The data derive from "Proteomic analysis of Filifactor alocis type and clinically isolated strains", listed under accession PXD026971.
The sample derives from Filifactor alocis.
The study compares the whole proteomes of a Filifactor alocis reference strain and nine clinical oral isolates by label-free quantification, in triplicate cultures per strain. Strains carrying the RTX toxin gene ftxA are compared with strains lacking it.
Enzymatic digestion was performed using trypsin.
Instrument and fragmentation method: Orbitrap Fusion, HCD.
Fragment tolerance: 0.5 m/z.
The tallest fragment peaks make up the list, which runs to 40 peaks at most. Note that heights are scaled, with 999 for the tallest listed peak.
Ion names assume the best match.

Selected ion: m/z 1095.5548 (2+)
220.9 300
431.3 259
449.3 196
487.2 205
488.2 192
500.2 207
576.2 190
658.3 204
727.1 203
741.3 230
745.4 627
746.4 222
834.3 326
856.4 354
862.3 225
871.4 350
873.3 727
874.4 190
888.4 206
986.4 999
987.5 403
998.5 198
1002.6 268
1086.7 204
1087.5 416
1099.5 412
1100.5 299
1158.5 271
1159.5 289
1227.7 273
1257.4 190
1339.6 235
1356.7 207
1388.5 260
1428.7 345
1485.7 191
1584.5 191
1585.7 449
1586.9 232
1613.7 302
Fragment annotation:
y(4)	431.3
y(6)	658.3
y(7)	745.4
y(8)	873.3
y(9)	986.4
y(10)	1099.5
y(11)	1227.7
y(12)	1356.7
y(15)	1613.7
y(16)²⁺	871.4
b(2)	220.9
b(4)	449.3
b(8)	834.3
y(8)-NH3	856.4
y(12)-NH3	1339.6
precursor-H2O²⁺	1086.7
precursor-NH3²⁺	1087.5
y(7) isotope	746.4
y(8) isotope	874.4
y(9) isotope	987.5
y(10) isotope	1100.5
Call: GYIDQEGAEQIIQSNLNAVK
Confidence: near certain, 99%
Modifications: none
Elemental formula: C94H152N26O34
Precursor mass error: -0.6 ppm
Intensity explained: 62%
Bonds covered: 11 of 19
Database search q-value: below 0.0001
Source protein: Glutaconyl-CoA decarboxylase subunit alpha (gcdA, D6GTN3)
Position in protein: 229-248
Observed mass: 2189.095 Da
Residues whose order the peaks leave open: G1-Y2, I3-D4, E6-A8, N15-L16, N17-K20